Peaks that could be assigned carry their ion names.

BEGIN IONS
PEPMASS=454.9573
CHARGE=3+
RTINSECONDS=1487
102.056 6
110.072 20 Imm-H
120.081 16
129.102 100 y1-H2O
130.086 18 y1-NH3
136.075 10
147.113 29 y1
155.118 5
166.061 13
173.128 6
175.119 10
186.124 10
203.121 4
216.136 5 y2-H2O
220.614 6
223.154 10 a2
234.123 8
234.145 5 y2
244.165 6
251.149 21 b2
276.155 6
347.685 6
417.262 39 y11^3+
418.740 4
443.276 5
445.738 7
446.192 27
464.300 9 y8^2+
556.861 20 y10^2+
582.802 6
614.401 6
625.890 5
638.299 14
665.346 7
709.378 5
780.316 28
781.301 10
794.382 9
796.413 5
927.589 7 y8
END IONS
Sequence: LHGKPIRITLSK (prob. 0.90)
PTMs: none; Chemical formula: C62H111N19O15; Theoretical neutral mass: 1361.8507 Da; Precursor mass error: -0.5 ppm; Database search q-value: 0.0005; Neutral mass: 1361.850 Da

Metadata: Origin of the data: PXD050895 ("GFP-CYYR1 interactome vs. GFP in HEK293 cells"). Organism(s): Homo sapiens. Digest: trypsin. Recorded with HCD fragmentation (instrument: Q Exactive HF-X).